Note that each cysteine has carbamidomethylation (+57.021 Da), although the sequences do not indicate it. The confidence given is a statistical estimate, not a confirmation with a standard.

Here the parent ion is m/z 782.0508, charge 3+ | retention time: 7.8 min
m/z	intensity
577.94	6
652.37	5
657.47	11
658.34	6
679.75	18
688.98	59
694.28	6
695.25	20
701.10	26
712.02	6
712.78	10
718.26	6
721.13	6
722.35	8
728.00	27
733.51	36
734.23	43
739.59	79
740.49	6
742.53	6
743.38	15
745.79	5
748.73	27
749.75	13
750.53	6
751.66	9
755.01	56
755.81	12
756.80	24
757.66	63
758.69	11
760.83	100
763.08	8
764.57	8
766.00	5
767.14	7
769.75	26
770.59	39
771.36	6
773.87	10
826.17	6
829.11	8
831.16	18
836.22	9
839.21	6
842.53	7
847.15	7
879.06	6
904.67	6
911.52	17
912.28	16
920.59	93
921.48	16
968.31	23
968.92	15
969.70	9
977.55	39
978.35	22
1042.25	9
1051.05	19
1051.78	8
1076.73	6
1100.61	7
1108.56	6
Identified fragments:
657.47 → y6
842.53 → y8 +GK
688.98 → y14²⁺
757.66 → y15²⁺ +H
920.59 → y18²⁺ +PND
977.55 → y19²⁺ +N
1051.05 → y20²⁺ +M(+15.99)
1100.61 → y21²⁺ +V
734.23 → y21³⁺
831.16 → b8
968.31 → b9 +H
751.66 → b15²⁺
733.51 → b22³⁺
658.34 → y6 M+1
Putative peptide: GSVM(+15.99)NPNDHPHGGGEGKSPIGRK - 0.90
Molecular formula: C96H154N34O33S | Monoisotopic mass: 2343.1138 Da | Error: +7.1 ppm | Intensity explained: 36% | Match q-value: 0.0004 | Source protein: Large ribosomal subunit protein uL2 (rplB, A0A2T5IPC1) | Location: 222-244 | Species: Trichococcus patagoniensis | Measured neutral mass: 2343.131 Da | Stretches of unproven order: G1-S2, P6-D8, P10-E15, G16-K17, S18-R22

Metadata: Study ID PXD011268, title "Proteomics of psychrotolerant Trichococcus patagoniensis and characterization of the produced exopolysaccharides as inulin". organism=Trichococcus patagoniensis. The digestion used trypsin. Instrument and fragmentation method: LTQ Orbitrap, CID. MS2 resolution: low (0.5 m/z tolerance).